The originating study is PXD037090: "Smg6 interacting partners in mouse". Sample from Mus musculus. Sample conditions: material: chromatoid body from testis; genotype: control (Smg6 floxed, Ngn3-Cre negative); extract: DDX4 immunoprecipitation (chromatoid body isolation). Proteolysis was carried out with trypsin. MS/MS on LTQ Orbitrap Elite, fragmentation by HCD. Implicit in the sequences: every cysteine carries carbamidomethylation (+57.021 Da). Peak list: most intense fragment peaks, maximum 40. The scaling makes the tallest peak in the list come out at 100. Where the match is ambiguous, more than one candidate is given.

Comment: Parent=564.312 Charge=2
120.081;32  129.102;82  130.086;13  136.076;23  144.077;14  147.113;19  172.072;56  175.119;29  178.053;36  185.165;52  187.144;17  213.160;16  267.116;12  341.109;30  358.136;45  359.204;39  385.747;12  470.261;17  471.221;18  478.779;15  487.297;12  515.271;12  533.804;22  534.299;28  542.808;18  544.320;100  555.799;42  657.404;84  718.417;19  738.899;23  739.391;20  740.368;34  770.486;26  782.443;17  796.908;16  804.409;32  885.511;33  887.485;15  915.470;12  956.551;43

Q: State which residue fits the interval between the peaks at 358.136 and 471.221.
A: Gap 113.085: leucine or isoleucine (L/I), residue mass 113.084.

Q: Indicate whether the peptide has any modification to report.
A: Yes. What should be reported: carbamylation on the N-terminus.

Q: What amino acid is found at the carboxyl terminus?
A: Arginine, i.e. R.

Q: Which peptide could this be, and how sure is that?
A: (carb)-QADIIGKPSR
Reliability: very likely, 90%

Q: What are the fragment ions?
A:
* 544.32 = y5
* 657.40 = y6
* 172.07 = b1
* 358.14 = b3
* 956.55 = y9
* 555.80 = parent-NH3++
* 359.20 = y3
* 885.51 = y8
* 341.11 = b3-NH3
* 175.12 = y1
* 770.49 = y7
* 471.22 = b4
* 478.78 = y9++
* 144.08 = a1
* 385.75 = y7++
* 487.30 = y4

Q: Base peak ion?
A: Ion y5 is the peak at m/z 544.320: the last 5 residues (GKPSR), charge 1+.

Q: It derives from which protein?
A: Glycerol-3-phosphate phosphatase (Pgp, Q8CHP8), residues 229 to 238.

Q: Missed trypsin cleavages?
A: No.